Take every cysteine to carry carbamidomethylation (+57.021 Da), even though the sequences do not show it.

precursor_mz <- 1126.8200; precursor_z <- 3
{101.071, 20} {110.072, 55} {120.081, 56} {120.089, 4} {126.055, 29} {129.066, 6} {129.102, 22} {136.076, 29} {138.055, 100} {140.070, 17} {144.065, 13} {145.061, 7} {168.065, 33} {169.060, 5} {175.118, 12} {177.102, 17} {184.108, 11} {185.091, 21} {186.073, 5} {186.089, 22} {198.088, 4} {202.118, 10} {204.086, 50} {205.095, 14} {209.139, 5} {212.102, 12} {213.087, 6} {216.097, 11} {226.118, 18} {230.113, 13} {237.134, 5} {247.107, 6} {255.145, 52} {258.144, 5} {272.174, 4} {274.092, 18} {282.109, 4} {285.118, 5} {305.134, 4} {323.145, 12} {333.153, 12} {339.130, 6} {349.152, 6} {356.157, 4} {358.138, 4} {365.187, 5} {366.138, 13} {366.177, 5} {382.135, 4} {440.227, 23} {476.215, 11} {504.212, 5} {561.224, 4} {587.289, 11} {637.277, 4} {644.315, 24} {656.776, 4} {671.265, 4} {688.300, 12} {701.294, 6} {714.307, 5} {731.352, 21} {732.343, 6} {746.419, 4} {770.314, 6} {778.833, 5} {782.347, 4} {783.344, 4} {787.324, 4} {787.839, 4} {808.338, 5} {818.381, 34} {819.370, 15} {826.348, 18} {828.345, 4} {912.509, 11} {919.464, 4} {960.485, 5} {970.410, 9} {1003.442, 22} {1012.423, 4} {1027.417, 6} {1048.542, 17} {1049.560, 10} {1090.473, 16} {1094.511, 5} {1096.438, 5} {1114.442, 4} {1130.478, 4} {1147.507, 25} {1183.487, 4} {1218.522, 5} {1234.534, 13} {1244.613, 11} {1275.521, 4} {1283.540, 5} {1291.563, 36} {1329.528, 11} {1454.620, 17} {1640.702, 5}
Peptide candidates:
  QTSGFGQHGSGSSQSTGFGQYGSGSGQSSGFGQHV picked at isotope +1: 85%
Chemical formula: C140H201N45O54
Monoisotopic mass: 3376.4366 Da
Matched intensity: 55%
Bond coverage: 14 of 34
Residues whose order the peaks leave open: Q1-T2, S3-S13, Q14-Q20, G26-Q27, G32-Q33, H34-V35
Annotated peaks: 255.145 [y2] | 440.227 [y4] | 587.289 [y5] | 644.315 [y6] | 731.352 [y7] | 366.177 [y7^2] | 818.381 [y8] | 1003.442 [y10] | 1090.473 [y11] | 1147.507 [y12] | 1234.534 [y13] | 1291.563 [y14] | 1454.620 [y15] | 230.113 [b2] | 1218.522 [b13] | 237.134 [y2-18] | 714.307 [y7-17] | 1130.478 [y12-17] | 637.277 [y14-18^2] | 783.344 [y16-17^2] | 212.102 [b2-18] | 213.087 [b2-17] | 356.157 [b4-18] | 504.212 [b5-17] | 561.224 [b6-17] | 688.300 [b7-18] | 826.348 [b8-17] | 970.410 [b10-17] | 1027.417 [b11-17] | 1114.442 [b12-17] | 1329.528 [b14-17] | 787.324 [b17-18^2] | 787.839 [b17-17^2] | 101.071 [a1] | 202.118 [a2] | 145.061 [int SG] | 177.102 [int GF-28] | 186.089 [int GQ] | 198.088 [int SQ-18] | 205.095 [int GF] | 216.097 [int SQ] | 323.145 [int GQH] | 333.153 [int FGQ] | 349.152 [int GQY] | 110.072 [imm H] | 120.081 [imm F] | 136.076 [imm Y]

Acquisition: Origin (species): Homo sapiens. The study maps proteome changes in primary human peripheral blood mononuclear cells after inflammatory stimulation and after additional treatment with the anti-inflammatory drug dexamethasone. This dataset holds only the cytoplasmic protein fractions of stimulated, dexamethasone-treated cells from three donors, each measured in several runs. Fragmented by HCD.